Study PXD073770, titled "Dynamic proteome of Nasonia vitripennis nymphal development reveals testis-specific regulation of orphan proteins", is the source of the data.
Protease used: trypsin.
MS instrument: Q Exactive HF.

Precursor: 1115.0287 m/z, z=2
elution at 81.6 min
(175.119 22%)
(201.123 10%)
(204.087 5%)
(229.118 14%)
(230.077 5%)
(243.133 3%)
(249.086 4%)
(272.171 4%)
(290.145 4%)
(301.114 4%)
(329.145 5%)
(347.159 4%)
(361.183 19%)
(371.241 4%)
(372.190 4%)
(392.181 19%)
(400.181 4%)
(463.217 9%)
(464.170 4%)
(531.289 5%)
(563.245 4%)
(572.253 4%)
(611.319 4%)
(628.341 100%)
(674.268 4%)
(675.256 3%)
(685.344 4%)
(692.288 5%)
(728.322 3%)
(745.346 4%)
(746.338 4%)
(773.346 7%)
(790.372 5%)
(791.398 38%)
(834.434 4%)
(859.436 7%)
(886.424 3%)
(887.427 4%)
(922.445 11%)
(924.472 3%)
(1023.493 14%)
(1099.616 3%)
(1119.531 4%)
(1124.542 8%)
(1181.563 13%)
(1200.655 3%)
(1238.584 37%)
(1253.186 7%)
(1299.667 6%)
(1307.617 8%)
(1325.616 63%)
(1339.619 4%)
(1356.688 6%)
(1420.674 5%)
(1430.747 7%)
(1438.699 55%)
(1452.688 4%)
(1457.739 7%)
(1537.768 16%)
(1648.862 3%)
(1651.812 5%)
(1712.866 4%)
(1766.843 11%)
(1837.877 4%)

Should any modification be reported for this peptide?
Yes. Modification(s): deamidation on N5.

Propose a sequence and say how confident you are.
* DLYAN[+0.9840]NVLSGGTTMYPGIADR (0.90)
* DLYANN[+0.9840]VLSGGTTMYPGIADR (0.10)
The doubt is over which residue is modified.

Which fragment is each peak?
y1+ 175.119 | y2+ 290.145 | y3+ 361.183 | y5+ 531.289 | y6+ 628.341 | y7+ 791.398 | y8+ 922.445 | y9+ 1023.493 | y10+ 1124.542 | y11+ 1181.563 | y12+ 1238.584 | y13+ 1325.616 | y14+ 1438.699 | y15+ 1537.768 | y16+ 1651.812 | y17+ 1766.843 | y18+ 1837.877 | b2+ 229.118 | b3+ 392.181 | b4+ 463.217 | b6+ 692.288 | b13+ 1307.617 | y6-NH3+ 611.319 | b6-NH3+ 675.256 | b7-H2O+ 773.346 | b8-H2O+ 886.424 | a2+ 201.123 | int. N[+0.9840]N 230.077 | int. AN[+0.9840]N 301.114 | int. N[+0.9840]NV 329.145 | int. AN[+0.9840]NV 400.181 | b8-H2O+ 13C 887.427

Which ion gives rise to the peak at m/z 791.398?
That's y7+ at m/z 791.398, in other words the last 7 residues (YPGIADR), charge 1+.

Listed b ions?
b2, b3, b4, b6 and b13.

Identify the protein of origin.
Actin (100117792, A0A7M7G343), residues 293 to 313.

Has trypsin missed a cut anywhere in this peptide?
No.